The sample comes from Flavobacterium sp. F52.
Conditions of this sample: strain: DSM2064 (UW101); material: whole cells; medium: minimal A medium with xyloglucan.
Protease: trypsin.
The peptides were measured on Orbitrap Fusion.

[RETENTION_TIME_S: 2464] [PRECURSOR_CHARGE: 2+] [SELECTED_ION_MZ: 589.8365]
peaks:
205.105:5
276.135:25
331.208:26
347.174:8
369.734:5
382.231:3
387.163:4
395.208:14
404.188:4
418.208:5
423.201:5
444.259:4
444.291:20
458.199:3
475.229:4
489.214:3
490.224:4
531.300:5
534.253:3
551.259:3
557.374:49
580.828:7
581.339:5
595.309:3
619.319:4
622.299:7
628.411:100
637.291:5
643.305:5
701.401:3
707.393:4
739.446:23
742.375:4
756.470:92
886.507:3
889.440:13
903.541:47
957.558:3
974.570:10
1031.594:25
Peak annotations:
331.208 y3 +GVR
444.291 y4 +I
557.374 y5 +L
628.411 y6 +A
756.470 y7 +Q
903.541 y8 +F
974.570 y9 +A
1031.594 y10 +G
276.135 b3 +FGA
423.201 b4 +F
551.259 b5 +Q
622.299 b6 +A
739.446 y7-NH3
886.507 y8-NH3
395.208 a4
580.828 prec-H2O++
418.208 internal AFQA
Potential peptides:
1) FGAFQALIGVR | 99%
Molecular formula: C56H87N15O13
Error: -2.0 ppm
Cleavages seen: 8 of 10
Precursor neutral mass: 1177.658 Da
Stretches of unproven order: G9-R11